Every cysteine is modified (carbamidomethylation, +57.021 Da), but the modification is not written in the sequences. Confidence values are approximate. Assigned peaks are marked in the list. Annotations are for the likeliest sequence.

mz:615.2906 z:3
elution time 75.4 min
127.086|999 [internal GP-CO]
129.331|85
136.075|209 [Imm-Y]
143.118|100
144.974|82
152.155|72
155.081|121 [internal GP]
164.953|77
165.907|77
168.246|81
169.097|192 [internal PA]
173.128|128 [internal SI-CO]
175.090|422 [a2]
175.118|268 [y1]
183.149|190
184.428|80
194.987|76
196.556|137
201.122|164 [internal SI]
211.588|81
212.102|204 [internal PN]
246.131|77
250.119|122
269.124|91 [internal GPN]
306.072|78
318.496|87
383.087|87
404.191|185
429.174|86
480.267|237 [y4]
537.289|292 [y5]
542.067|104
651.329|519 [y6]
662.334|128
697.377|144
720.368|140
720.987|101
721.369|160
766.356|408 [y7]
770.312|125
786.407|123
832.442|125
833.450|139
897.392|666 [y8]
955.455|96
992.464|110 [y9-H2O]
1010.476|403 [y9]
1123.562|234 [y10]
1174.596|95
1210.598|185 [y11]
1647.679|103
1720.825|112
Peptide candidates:
- AMGPNYSIIMDNGPAHR, probability 0.99
Modifications: none; Elemental formula: C78H122N24O24S2; Share of listed intensity explained: 62%; Bonds covered: 9 of 16; Species: Sparus aurata; Order taken from the database: A1-Y6, P14-H16

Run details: Sample origin: Sparus aurata. The proteins had been digested by trypsin. The data come from Q Exactive.